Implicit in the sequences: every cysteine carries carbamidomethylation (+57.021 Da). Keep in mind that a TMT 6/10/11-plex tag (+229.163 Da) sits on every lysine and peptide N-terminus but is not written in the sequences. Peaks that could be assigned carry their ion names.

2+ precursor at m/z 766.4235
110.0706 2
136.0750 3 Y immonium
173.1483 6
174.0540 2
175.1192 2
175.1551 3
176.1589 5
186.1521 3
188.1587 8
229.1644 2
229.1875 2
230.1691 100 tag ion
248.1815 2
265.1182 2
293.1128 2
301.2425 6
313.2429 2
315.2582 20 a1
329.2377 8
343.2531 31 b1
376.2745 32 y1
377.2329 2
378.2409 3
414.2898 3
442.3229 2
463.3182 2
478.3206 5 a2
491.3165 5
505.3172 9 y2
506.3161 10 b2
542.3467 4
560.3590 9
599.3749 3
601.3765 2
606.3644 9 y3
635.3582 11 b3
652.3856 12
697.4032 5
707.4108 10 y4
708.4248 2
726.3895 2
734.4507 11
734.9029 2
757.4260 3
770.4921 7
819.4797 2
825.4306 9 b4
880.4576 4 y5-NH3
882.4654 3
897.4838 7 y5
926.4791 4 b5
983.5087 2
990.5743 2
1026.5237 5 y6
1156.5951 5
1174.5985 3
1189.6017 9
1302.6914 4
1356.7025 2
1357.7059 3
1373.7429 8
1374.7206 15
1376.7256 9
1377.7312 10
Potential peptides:
  LYEW[Trp->Kynurenin]TTEK 90%
Molecular formula: C65[13C]8H112N12[15N]2O21; Precursor mass error: -0.7 ppm; Explained intensity: 56%; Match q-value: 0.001; Observed mass: 1530.832 Da

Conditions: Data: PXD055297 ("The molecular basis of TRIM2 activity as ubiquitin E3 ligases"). The study's record names Homo sapiens and Mus musculus. Sample conditions: method: TMT isobaric labelling, high pH reversed-phase fractionation, nanoLC-MS/MS DDA; fraction: fraction 3. Enzymatic digestion was performed using trypsin. Fragmentation was carried out by HCD.